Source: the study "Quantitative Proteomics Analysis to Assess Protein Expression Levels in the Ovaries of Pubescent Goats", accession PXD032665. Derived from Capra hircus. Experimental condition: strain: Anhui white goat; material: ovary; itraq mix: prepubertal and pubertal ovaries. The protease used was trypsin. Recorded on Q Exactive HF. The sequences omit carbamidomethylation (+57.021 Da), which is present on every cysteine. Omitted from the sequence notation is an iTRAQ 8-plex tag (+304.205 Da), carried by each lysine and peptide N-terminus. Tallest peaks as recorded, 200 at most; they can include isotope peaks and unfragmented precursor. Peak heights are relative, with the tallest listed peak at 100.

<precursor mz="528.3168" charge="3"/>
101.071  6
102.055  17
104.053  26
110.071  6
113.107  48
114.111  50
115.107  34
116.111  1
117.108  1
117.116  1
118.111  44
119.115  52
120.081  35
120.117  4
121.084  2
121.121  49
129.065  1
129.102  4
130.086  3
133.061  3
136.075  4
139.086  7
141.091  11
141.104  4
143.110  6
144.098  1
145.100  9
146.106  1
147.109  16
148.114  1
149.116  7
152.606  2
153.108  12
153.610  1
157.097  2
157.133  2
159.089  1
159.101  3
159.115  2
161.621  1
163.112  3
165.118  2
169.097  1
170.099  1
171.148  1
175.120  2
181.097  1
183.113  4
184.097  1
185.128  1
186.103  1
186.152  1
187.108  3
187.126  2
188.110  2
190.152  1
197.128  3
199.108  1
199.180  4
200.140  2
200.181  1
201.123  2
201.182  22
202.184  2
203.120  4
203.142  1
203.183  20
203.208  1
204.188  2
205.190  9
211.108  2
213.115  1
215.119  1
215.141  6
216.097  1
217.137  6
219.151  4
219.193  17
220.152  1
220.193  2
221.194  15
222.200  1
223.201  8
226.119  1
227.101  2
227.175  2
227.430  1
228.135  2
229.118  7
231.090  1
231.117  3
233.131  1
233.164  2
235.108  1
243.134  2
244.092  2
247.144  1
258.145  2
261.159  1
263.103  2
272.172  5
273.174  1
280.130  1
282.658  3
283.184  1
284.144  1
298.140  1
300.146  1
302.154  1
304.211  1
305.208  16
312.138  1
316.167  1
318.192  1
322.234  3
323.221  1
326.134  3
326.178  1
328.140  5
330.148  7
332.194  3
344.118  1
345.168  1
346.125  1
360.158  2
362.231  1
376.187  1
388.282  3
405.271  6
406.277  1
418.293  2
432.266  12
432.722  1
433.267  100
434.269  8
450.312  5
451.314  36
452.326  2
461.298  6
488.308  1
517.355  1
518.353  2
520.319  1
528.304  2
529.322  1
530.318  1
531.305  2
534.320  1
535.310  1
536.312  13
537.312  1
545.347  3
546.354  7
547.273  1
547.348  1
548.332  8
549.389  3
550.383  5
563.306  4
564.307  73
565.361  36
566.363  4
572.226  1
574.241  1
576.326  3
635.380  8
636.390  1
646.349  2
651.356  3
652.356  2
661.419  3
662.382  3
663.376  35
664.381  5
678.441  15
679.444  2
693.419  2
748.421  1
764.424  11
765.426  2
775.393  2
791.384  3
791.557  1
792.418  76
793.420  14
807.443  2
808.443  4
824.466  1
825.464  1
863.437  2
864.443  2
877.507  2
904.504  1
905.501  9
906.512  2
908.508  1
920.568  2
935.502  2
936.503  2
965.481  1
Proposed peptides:
1) QMVEILNK	almost certain
Molecular formula: C56[13C]14H123N17[15N]2O19S; Monoisotopic mass: 1581.9374 Da; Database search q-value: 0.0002
Explained peaks: b1 = 433.267, b4 = 792.418, b2 = 564.307, tag reporter = 119.115, tag reporter = 114.111, tag reporter = 121.121, tag reporter = 113.107, tag reporter = 118.111, y2 = 565.361, y1 = 451.314, b3 = 663.376, tag reporter = 115.107, immonium M = 104.053, immonium E = 102.055, whole tag = 305.208, y3 = 678.441, b4 isotope = 793.420, a2 = 536.312, a4 = 764.424, b5 = 905.501, y2-NH3 = 548.332, b1 isotope = 434.269, a3 = 635.380, int. VE = 229.118, a1 = 405.271, immonium Q = 101.071, b3 isotope = 664.381, int. MV-CO = 203.120, y2 isotope = 566.363, int. IL-CO = 199.180, tag reporter = 120.117, int. MV = 231.117, y3-NH3 = 661.419, a5 = 877.507, int. MVE = 360.158, y3 isotope = 679.444, b5 isotope = 906.512, int. VE-H2O = 211.108, int. VE-CO = 201.123, a4 isotope = 765.426, b4-NH3 = 775.393, int. EI = 243.134, int. IL = 227.175, y5 = 920.568, b3-NH3 = 646.349, tag reporter = 116.111, y2-H2O = 547.348, tag reporter = 117.108, y2++ = 283.184, a1 isotope = 406.277, a2 isotope = 537.312, tag reporter = 117.116